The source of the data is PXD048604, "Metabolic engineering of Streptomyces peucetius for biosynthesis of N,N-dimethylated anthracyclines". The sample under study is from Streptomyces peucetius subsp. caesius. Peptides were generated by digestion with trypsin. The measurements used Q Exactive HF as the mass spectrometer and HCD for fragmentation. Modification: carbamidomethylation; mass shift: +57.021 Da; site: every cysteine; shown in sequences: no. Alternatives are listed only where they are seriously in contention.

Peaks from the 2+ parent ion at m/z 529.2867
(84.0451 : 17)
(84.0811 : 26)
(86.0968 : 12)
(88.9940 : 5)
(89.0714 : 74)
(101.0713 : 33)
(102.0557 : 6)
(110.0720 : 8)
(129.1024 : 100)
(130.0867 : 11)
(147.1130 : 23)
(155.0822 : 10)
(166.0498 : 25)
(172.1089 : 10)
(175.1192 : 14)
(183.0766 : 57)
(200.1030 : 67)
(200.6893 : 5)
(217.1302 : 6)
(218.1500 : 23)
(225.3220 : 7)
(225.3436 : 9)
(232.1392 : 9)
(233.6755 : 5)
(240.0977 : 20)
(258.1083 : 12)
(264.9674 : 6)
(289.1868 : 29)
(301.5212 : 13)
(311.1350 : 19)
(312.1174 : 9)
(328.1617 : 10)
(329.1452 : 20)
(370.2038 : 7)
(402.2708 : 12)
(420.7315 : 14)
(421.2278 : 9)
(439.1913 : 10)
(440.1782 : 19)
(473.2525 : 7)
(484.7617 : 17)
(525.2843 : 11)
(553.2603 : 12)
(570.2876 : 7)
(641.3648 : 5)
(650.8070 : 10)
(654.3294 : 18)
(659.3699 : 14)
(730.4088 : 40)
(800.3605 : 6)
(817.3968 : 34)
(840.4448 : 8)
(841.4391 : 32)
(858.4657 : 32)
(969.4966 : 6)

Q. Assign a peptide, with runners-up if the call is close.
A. AQQAEQIAAK (near certain, 99%)

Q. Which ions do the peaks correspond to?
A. 84.0451 -> immonium E-H2O; 84.0811 -> immonium K-NH3; 86.0968 -> immonium L/I; 101.0713 -> immonium Q; 102.0557 -> immonium E; 129.1024 -> y1-H2O; 130.0867 -> y1-NH3; 147.1130 -> y1; 172.1089 -> a2; 183.0766 -> b2-NH3; 200.1030 -> b2; 218.1500 -> y2; 240.0977 -> int. EQ-H2O; 258.1083 -> int. EQ; 289.1868 -> y3; 311.1350 -> b3-NH3; 328.1617 -> b3; 329.1452 -> int. QAE; 402.2708 -> y4; 420.7315 -> y8-H2O^2+; 421.2278 -> y8-NH3^2+; 484.7617 -> y9-H2O^2+; 641.3648 -> y6-H2O; 659.3699 -> y6; 730.4088 -> y7; 841.4391 -> y8-NH3; 858.4657 -> y8; 969.4966 -> y9-NH3

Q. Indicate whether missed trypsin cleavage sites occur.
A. Zero.

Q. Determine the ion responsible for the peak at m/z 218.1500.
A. The signal at m/z 218.1500 is annotated y2: the last 2 residues (AK), charge 1+.